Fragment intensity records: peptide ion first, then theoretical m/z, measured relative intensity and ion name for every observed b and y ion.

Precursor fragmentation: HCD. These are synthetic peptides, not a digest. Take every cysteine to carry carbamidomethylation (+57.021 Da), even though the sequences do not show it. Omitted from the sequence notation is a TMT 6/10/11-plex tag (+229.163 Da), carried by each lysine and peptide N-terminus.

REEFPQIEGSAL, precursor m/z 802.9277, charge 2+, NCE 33
> 132.102 100 (y1)
> 203.139 250 (y2)
> 290.171 40 (y3)
> 347.193 40 (y4)
> 386.271 70 (b1)
> 476.235 70 (y5)
> 508.772 810 (b6++)
> 515.314 70 (b2)
> 565.314 440 (b7++)
> 589.319 40 (y6)
> 629.835 1000 (b8++)
> 644.357 280 (b3)
> 658.346 620 (b9++)
> 701.862 920 (b10++)
> 737.380 520 (b11++)
> 791.425 270 (b4)
> 814.430 100 (y8)
> 888.478 10 (b5)
> 961.499 20 (y9)
> 1016.536 150 (b6)
> 1129.620 90 (b7)
> 1258.663 80 (b8)
> 1315.684 40 (b9)
> 1402.716 30 (b10)

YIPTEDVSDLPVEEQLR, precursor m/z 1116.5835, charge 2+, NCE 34
> 175.119 80 (y1)
> 288.203 20 (y2)
> 393.234 960 (b1)
> 416.262 80 (y3)
> 506.318 1000 (b2)
> 545.304 120 (y4)
> 674.347 30 (y5)
> 704.418 30 (b4)
> 833.461 50 (b5)
> 870.468 170 (y7)
> 920.470 20 (y16++)
> 948.488 190 (b6)
> 983.552 520 (y8)
> 1047.556 30 (b7)
> 1098.579 50 (y9)
> 1134.588 20 (b8)
> 1185.611 90 (y10)
> 1249.615 210 (b9)
> 1284.679 190 (y11)
> 1362.699 80 (b10)
> 1399.706 70 (y12)
> 1528.749 20 (y13)
> 1629.797 20 (y14)
> 1726.849 270 (y15)
> 1839.933 30 (y16)

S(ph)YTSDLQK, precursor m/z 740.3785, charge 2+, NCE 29
> 376.276 630 (y1)
> 397.169 490 (b1)
> 504.334 230 (y2)
> 560.232 40 (b2)
> 617.418 1000 (y3)
> 732.445 170 (y4)
> 819.477 270 (y5)
> 863.339 390 (b5)
> 920.525 270 (y6)
> 976.423 50 (b6)
> 1083.588 350 (y7)
> 1104.481 70 (b7)

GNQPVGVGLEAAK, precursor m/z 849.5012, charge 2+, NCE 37
> 287.192 150 (b1)
> 376.276 440 (y1)
> 401.235 450 (b2)
> 447.313 300 (y2)
> 518.350 400 (y3)
> 529.293 1000 (b3)
> 585.358 20 (y10++)
> 626.346 130 (b4)
> 647.393 200 (y4)
> 725.414 280 (b5)
> 760.477 90 (y5)
> 782.436 330 (b6)
> 817.498 480 (y6)
> 881.504 210 (b7)
> 916.567 90 (y7)
> 938.526 130 (b8)
> 973.588 320 (y8)
> 1051.610 80 (b9)
> 1072.656 60 (y9)
> 1169.709 340 (y10)
> 1180.652 110 (b10)
> 1251.689 60 (b11)
> 1297.768 10 (y11)
> 1322.727 40 (b12)
> 1411.811 10 (y12)

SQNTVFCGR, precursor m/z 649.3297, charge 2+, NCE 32
> 175.119 360 (y1)
> 232.140 160 (y2)
> 317.202 320 (b1)
> 392.171 110 (y3)
> 445.261 210 (b2)
> 539.240 250 (y4)
> 559.304 230 (b3)
> 638.308 170 (y5)
> 660.351 540 (b4)
> 739.356 210 (y6)
> 759.420 1000 (b5)
> 853.398 310 (y7)
> 906.488 650 (b6)
> 981.457 330 (y8)
> 1066.519 200 (b7)
> 1123.540 270 (b8)

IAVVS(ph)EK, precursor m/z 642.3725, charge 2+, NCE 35
> 343.254 1000 (b1)
> 376.276 610 (y1)
> 414.291 930 (b2)
> 505.318 360 (y2)
> 513.360 710 (b3)
> 612.428 290 (b4)
> 672.317 40 (y3)
> 941.491 50 (y6)